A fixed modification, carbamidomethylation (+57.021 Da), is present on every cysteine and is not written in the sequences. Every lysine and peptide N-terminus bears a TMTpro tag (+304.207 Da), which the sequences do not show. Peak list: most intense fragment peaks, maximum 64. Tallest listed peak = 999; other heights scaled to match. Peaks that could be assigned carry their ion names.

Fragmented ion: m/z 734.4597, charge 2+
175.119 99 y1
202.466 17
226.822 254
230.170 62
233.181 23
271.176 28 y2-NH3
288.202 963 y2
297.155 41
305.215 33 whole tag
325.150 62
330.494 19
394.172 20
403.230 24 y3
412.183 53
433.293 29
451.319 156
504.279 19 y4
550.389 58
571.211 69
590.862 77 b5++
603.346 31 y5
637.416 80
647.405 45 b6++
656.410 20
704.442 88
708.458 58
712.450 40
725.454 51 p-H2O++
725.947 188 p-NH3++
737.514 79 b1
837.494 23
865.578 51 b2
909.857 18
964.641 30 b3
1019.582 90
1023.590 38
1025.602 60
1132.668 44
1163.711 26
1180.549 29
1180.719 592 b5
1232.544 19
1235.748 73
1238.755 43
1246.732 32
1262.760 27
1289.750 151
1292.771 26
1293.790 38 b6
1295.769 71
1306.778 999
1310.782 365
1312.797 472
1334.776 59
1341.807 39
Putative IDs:
  KQVTDLR | firm
PTMs: only the fixed ones
Monoisotopic mass: 1466.9066 Da
Mass error: -1.2 ppm
Share of listed intensity explained: 38%
Cleavages seen: 6 of 6
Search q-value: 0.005
Neutral mass: 1466.905 Da
Order not shown by the fragments: none

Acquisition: For digestion, trypsin was used. The peptides were measured on Orbitrap Fusion Lumos.